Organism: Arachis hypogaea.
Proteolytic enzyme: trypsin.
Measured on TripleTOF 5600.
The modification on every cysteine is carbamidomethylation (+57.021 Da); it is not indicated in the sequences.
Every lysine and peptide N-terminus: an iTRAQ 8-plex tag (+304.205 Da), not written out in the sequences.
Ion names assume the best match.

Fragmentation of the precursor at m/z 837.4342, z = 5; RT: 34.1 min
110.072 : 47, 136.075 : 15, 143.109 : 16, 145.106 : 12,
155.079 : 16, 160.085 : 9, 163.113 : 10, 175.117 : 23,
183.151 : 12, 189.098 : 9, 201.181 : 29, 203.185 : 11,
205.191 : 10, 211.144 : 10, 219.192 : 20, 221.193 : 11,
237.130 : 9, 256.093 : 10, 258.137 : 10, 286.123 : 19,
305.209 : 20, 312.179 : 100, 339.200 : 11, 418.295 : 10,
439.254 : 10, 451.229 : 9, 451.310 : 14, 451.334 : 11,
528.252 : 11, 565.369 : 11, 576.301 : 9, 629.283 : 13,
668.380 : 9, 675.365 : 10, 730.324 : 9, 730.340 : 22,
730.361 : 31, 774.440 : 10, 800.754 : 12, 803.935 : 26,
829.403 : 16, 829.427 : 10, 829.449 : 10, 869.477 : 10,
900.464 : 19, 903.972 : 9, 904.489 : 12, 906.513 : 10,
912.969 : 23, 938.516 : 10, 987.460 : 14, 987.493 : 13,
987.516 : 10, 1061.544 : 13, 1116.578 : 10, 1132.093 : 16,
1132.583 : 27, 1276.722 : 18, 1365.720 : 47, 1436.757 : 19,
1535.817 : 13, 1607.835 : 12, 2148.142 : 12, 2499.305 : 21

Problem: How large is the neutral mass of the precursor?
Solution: Subtract 1.00728 from the m/z and multiply the result by 5: 4182.135 Da.

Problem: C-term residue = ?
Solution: That is arginine (R).

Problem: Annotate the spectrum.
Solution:
- imm H, 110.072
- imm Y, 136.075
- y1, 175.117
- internal-PL, 211.144
- whole tag, 305.209
- y2, 312.179
- internal-PLLD, 439.254
- internal-DHVV, 451.229
- y4, 528.252
- b3, 668.380
- y6, 730.340
- b19 3+, 800.754
- b12 2+, 803.935
- y7, 829.427
- b13 2+, 869.477
- y8, 900.464
- b14-H2O 2+, 903.972
- b22 3+, 904.489
- b14 2+, 912.969
- y9, 987.493
- b18 2+, 1132.093
- b9, 1365.720
- b10, 1436.757
- b11, 1535.817
- b17, 2148.142
- b20, 2499.305

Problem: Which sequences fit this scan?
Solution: TYVTERPVN[Deamidated]AVAMSPLLDHVVIGGGQDASAVTTTDHR, 95%

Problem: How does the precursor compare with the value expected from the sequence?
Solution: The deviation from the calculated m/z of 837.4337 is +0.6 ppm.